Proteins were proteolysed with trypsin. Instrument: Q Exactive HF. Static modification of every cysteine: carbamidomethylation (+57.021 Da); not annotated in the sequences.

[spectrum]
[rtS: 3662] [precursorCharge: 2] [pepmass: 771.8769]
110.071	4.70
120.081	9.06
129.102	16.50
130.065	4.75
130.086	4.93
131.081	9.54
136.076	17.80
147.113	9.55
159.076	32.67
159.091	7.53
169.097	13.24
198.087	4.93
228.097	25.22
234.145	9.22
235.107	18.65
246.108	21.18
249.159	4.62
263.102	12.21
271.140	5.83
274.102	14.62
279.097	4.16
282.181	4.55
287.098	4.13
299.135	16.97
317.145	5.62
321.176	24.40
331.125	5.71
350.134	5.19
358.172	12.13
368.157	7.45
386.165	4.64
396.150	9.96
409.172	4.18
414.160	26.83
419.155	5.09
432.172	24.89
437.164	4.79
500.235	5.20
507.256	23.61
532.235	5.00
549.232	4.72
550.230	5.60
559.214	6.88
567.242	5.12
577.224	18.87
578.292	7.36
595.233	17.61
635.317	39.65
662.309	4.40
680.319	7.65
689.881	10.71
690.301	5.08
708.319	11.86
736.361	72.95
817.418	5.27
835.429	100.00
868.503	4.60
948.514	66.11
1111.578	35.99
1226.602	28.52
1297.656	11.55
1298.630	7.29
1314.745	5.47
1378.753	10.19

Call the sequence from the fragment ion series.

Precursor (2+) at m/z 771.8769: neutral mass 1541.739 Da.

y series, reading in from the C-terminus, initial value water plus a proton (19.018):
y1 147.113: +128.095 = K
y2 234.145: +87.032 = S
y3 321.176: +87.031 = S
y4 507.256: +186.080 = W
y5 578.292: +71.036 = A
y6 635.317: +57.025 = G
y7 736.361: +101.044 = T
y8 835.429: +99.068 = V
y9 948.514: +113.085 = L/I
y10 1111.578: +163.064 = Y
y11 1226.602: +115.024 = D
Gap from the last y ion to MH+: 316.14 = tentatively C(+57.02) + R, order unknown

Start at 1.007 (a proton) and follow the b series from the N-terminus:
b2 159.076: +158.069 = tentatively A + S, or G + T, order unknown
b3 246.108: +87.032 = S
b4 317.145: +71.037 = A
b5 432.172: +115.027 = D
b6 595.233: +163.061 = Y
b7 708.319: +113.086 = L/I

Combined: [gap 158.069]SADYLVTGAWSSK. These steps give only the mass of each gap. Leu and Ile weigh the same, so both are written L.

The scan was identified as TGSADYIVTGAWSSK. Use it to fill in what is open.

- TG: calculated 158.069, observed 158.069
Calculated mass 1541.736 Da; observed 1541.739 Da.

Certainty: 0.99
Peak identities:
835.429 → y8
736.361 → y7
948.514 → y9
635.317 → y6
1111.578 → y10
159.076 → b2
1226.602 → y11
414.160 → b5-18
228.097 → b3-18
432.172 → b5
321.176 → y3
507.256 → y4
246.108 → b3
577.224 → b6-18
136.076 → Imm-Y
595.233 → b6
299.135 → b4-18
129.102 → y1-18
274.102 → int. SAD
708.319 → b7
147.113 → y1
131.081 → a2
234.145 → y2
159.091 → Imm-W
578.292 → y5
331.125 → int. GSAD
317.145 → b4
817.418 → y8-18
350.134 → int. ADY
567.242 → a6
130.086 → y1-17
437.164 → int. SADY
279.097 → int. DY